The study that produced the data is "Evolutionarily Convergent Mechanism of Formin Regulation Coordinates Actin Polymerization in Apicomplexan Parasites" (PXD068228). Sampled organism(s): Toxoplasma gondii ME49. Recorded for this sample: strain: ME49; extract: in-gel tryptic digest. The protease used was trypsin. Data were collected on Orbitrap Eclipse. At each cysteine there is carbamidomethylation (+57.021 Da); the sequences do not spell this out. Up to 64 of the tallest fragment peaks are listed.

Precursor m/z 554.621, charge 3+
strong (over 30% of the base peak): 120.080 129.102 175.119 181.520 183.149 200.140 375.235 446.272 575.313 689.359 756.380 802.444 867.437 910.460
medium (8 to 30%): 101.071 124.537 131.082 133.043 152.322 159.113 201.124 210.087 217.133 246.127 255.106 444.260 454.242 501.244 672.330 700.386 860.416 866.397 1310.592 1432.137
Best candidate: KAPFQQCLNEALSR (0.99)
Elemental formula: C71H116N22O22S; Share of listed intensity explained: 51%; Protein's organism: Toxoplasma gondii
Annotated peaks: immonium Q at 101.071, immonium F at 120.080, immonium C(cam) at 133.043, y1 at 175.119, b2 at 200.140, int(LS) at 201.124, y3 at 375.235, b4 at 444.260, y4 at 446.272, int(PFQQ) at 501.244, y5 at 575.313, y6-17 at 672.330, y6 at 689.359, b6 at 700.386, y7 at 802.444, b7 at 860.416